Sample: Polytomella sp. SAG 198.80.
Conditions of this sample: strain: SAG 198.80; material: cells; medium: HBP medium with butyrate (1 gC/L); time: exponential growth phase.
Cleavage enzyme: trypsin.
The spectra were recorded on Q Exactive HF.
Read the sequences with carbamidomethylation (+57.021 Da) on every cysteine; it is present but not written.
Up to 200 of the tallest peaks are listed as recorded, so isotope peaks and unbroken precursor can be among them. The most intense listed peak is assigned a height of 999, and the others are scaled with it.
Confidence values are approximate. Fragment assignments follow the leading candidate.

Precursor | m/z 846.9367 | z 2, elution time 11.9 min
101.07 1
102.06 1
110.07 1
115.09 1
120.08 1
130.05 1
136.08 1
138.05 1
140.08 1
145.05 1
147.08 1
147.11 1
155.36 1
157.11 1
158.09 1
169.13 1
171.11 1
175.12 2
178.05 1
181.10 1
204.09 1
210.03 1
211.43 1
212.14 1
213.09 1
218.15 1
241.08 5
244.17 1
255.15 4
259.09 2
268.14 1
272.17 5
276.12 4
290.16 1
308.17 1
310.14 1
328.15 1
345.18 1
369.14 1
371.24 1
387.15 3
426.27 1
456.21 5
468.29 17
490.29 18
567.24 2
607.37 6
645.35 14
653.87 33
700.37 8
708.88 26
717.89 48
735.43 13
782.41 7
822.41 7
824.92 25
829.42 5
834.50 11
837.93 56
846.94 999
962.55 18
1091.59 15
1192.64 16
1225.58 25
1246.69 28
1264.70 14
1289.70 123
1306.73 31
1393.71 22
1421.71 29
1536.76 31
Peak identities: 175.12 = y1, 272.17 = y2, 371.24 = y3, 468.29 = y4, 426.27 = y7^2+, 490.29 = y8^2+, 1306.73 = y11, 653.87 = y11^2+, 717.89 = y12^2+, 782.41 = y13^2+, 130.05 = b1, 259.09 = b2, 387.15 = b3, 1225.58 = b10, 1421.71 = b12, 157.11 = y1-18, 158.09 = y1-17, 255.15 = y2-17, 607.37 = y5-17, 735.43 = y6-17, 834.50 = y7-17, 962.55 = y8-17, 1091.59 = y9-17, 1192.64 = y10-17, 1289.70 = y11-17, 645.35 = y11-17^2+, 708.88 = y12-18^2+, 241.08 = b2-18, 369.14 = b3-18, 567.24 = b5-18, 102.06 = a1, 1393.71 = a12, 837.93 = parent-18^2+, 846.94 = parent^2+, 310.14 = internal PTE-18, 328.15 = internal PTE, 456.21 = internal EQPT, 101.07 = imm. Q
Putative IDs:
1. [Acetyl]-SEQPTEQVQRPVPR	very strong, 99%
PTMs: acetylation on the N-terminus; Calculated mass: 1691.8591 Da; Mass error: -0.1 ppm; Matched intensity: 92%; Bond coverage: 9 of 13; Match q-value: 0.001; Measured neutral mass: 1691.859 Da